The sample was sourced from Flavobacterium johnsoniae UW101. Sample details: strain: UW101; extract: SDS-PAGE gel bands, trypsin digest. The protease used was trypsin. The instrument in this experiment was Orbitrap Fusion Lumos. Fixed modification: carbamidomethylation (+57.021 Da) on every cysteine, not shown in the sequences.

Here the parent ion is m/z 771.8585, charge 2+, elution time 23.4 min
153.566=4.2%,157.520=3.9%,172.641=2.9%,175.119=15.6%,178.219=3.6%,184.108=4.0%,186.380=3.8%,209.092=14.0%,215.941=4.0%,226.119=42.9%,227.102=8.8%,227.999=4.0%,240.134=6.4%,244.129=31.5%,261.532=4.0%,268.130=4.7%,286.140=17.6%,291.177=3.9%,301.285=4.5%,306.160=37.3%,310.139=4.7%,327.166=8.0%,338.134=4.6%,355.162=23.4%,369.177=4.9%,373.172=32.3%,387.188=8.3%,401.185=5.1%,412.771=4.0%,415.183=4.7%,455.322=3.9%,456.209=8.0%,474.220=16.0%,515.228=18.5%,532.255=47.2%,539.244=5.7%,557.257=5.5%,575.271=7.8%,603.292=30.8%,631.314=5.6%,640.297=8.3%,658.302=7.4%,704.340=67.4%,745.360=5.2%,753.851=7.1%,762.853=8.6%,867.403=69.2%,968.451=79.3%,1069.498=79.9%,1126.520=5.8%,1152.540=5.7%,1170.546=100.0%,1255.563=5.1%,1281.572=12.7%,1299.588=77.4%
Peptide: DKETTTYTAPEMR
Estimated confidence: 0.99
Molecular formula: C64H103N17O25S; Matched intensity: 83%; Cleavages seen: 10 of 12; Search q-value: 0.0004; Source protein: Hypothetical lipoprotein (Fjoh_0823, A5FLQ8); Location: 211-223; Measured neutral mass: 1541.702 Da; Order not fixed by the main ion series: D1-K2, P10-E11
Marked peaks: 175.12 (y1); 306.16 (y2); 532.26 (y4); 603.29 (y5); 704.34 (y6); 867.40 (y7); 968.45 (y8); 1069.50 (y9); 1170.55 (y10); 1299.59 (y11); 244.13 (b2); 373.17 (b3); 474.22 (b4); 575.27 (b5); 515.23 (y4-NH3); 1152.54 (y10-H2O); 1281.57 (y11-H2O); 226.12 (b2-H2O); 227.10 (b2-NH3); 355.16 (b3-H2O); 456.21 (b4-H2O); 557.26 (b5-H2O); 658.30 (b6-H2O); 762.85 (precursor-H2O++)